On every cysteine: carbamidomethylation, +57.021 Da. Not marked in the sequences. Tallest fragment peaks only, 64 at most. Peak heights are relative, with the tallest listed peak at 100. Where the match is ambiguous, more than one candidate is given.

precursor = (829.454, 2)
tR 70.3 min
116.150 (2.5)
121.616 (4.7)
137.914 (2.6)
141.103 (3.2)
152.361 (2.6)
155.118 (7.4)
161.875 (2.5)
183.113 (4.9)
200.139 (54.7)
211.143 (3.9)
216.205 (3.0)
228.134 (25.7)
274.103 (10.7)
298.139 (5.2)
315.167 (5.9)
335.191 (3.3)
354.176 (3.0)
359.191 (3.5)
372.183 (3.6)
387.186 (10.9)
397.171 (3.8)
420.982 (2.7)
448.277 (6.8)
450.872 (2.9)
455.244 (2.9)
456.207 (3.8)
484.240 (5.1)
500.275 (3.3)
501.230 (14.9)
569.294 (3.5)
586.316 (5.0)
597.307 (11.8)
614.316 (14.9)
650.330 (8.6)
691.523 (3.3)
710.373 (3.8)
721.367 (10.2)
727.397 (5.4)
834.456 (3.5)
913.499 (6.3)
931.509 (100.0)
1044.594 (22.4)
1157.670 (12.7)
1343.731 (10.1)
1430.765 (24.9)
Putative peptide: NISGEIIPIASDITSK (almost certain)
Modifications: none
Molecular formula: C72H124N18O26
Theoretical neutral mass: 1656.8934 Da
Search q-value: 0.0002
Protein: Uncharacterized protein (ASPBRDRAFT_137436, A0A1L9U4Y3)
Location: 66-81
Species: Aspergillus brasiliensis
Measured neutral mass: 1656.893 Da
Order taken from the database: N1-I2, S11-D12, T14-K16
Ion assignments: {"931.51": "y9", "200.14": "a2", "228.13": "b2", "1430.77": "y14", "1044.59": "y10", "614.32": "b6", "501.23": "b5", "1157.67": "y11", "387.19": "int(ISGE)", "274.10": "int(SGE)", "721.37": "y7", "1343.73": "y13", "650.33": "y6", "448.28": "y4", "913.50": "y9-H2O", "315.17": "b3", "727.40": "b7", "298.14": "b3-NH3", "484.24": "int(PIASD)", "586.32": "a6", "211.14": "int(IP)", "710.37": "b7-NH3", "372.18": "b4", "834.46": "y8", "335.19": "y3", "354.18": "b4-H2O"}

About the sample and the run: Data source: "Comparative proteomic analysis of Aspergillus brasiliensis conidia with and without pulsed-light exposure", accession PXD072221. Sample source (organism): Aspergillus brasiliensis CBS 101740. Proteins briefly migrated in SDS-PAGE, excised as a single band, cysteines alkylated, trypsin digested; label-free LC-MS/MS on a Q Exactive HF. Conditions of this sample: strain: CBS 101740; material: conidia; treatment: pulsed light; dose: 1.24 J/cm2. The protein sample was treated with trypsin for digestion. MS/MS acquired on Q Exactive HF.